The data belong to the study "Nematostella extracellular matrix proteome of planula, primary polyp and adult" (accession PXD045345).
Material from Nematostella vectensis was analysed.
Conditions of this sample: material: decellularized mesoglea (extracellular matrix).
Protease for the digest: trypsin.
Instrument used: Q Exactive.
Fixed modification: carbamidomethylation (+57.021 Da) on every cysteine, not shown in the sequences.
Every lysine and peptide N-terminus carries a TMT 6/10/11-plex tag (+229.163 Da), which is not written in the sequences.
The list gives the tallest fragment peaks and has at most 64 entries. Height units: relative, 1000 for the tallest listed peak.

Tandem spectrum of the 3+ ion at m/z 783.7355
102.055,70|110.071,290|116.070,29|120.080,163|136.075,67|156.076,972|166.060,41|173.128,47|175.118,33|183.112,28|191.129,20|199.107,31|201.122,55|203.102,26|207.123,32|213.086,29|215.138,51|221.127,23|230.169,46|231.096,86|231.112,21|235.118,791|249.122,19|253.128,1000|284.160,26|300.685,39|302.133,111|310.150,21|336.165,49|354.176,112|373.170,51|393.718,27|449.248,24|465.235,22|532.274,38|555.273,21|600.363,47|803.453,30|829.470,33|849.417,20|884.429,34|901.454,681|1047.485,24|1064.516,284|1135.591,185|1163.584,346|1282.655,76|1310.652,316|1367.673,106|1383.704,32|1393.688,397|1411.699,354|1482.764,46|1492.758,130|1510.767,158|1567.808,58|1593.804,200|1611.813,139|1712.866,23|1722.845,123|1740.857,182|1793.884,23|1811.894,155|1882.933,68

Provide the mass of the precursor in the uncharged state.
2348.185 Da, from (m/z − 1.00728) × 3.

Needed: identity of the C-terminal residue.
Histidine (H).

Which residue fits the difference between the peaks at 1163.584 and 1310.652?
The separation is 147.068, consistent with phenylalanine (F) at residue mass 147.068.

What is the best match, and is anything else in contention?
VRDGEDYVFTVTEAAITPH
Assignment confidence: 99%

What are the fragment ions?
imm. E: 102.055
imm. H: 110.071
imm. F: 120.080
imm. Y: 136.075
y1: 156.076
int(TV-CO): 173.128
int(TV-H2O): 183.112
int(TP): 199.107
int(TV): 201.122
int(TE-CO): 203.102
int(TE-H2O): 213.086
int(IT): 215.138
int(FT-CO): 221.127
cleaved tag: 230.169
int(TE): 231.096
int(FT-H2O): 231.112
y2-H2O: 235.118
int(FT): 249.122
y2: 253.128
b3²⁺: 300.685
int(TEA): 302.133
y3-H2O: 336.165
y3: 354.176
int(TEAA): 373.170
b5²⁺: 393.718
y4-H2O: 449.248
b3: 600.363
b6-NH3: 884.429
b6: 901.454
b7-NH3: 1047.485
b7: 1064.516
a8: 1135.591
b8: 1163.584
a9: 1282.655
b9: 1310.652
a10: 1383.704
b10-H2O: 1393.688
b10: 1411.699
a11: 1482.764
b11-H2O: 1492.758
b11: 1510.767
b12-H2O: 1593.804
b12: 1611.813
a13: 1712.866
b13-H2O: 1722.845
b13: 1740.857
b14-H2O: 1793.884
b14: 1811.894
b15: 1882.933